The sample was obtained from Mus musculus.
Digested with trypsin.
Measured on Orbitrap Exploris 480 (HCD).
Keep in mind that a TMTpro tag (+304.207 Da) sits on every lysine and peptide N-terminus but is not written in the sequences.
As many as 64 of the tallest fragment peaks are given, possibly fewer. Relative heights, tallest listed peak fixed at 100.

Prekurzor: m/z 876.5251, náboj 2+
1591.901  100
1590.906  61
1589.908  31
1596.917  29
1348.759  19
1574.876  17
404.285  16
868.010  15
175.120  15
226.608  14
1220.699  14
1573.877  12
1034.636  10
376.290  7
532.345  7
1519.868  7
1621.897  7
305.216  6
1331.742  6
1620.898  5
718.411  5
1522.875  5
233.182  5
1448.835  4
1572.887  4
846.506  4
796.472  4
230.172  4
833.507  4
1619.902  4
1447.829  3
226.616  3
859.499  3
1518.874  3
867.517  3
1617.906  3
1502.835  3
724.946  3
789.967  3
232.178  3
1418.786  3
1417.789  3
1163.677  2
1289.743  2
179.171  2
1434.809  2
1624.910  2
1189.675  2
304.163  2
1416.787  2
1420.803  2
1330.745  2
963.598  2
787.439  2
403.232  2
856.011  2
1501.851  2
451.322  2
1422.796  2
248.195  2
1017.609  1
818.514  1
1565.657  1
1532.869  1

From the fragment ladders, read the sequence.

Precursor m/z 876.5251 at 2+ works out to 1751.036 Da neutral mass.

y ions, from the C-terminus, starting at water plus a proton (19.018):
y1 175.120: +156.102 = R
y2 304.163: +129.043 = E
y3 403.232: +99.069 = V
y5 963.598: +560.366 = a gap that fits K(+304.21) + Q (order open)
y6 1034.636: +71.038 = A
y7 1163.677: +129.041 = E
y8 1220.699: +57.022 = G
y9 1348.759: +128.060 = Q
MH+ minus the last y ion: 403.28 = V with the terminal +304.21

Start at 1.007 (a proton) and follow the b series from the N-terminus:
b1 404.285: +403.278 = V with the terminal +304.21
b2 532.345: +128.060 = Q
b(n) 718.411: +186.066 = a gap that fits W, or A + D, or E + G (order open)

Combined: VQGEA[560.366]VER. These steps give only the mass of each gap.

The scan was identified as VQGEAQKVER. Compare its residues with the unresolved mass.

QK(tmtpro) accounts for the 560.366 gap (calc. 560.361).
Calculated mass 1751.019 Da; observed 1751.036 Da.

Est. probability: 0.99
Fragment ions:
175.120 y1
304.163 y2
305.216 whole tag
376.290 a1
403.232 y3
404.285 b1
532.345 b2
718.411 b4
724.946 b8²⁺
818.514 y4-NH3
867.517 prec-H2O²⁺
868.010 prec-NH3²⁺
963.598 y5
1017.609 y6-NH3
1034.636 y6
1163.677 y7
1220.699 y8
1330.745 y9-H2O
1331.742 y9-NH3
1348.759 y9